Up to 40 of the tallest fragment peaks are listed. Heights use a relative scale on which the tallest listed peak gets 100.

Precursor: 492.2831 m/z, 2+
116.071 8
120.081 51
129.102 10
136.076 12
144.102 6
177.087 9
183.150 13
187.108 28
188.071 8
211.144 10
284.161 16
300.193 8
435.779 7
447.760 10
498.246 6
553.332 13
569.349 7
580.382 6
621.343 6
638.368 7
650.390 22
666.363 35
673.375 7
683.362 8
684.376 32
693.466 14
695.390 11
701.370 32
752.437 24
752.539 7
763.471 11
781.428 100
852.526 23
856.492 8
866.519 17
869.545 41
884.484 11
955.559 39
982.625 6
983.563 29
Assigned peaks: 300.193 = y3; 852.526 = y8; 569.349 = b5; 684.376 = b6; 781.428 = b7; 447.760 = b8(2+); 666.363 = b6-H2O; 983.563 = prec; 553.332 = int(PKIVD); 650.390 = int(PKIVDP)
Hits:
  MPKIVDPLA (prob. 99%)
PTMs: none; Monoisotopic mass: 982.5521 Da; Precursor error: -0.5 ppm; Bond coverage: 5 of 8; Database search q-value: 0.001; Stretches of unproven order: P2-V5

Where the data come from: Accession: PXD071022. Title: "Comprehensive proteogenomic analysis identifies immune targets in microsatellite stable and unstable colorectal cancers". The material is from Homo sapiens. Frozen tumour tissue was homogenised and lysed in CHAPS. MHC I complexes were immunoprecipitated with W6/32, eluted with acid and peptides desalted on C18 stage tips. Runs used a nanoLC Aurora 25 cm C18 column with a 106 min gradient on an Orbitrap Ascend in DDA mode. Sample details: material: primary tumor tissue (colon); clinical group: colorectal adenocarcinoma; extract: HLA class I peptides (W6/32 immunoprecipitation). The samples were not digested with a protease. Mass spectrometer: Orbitrap Ascend.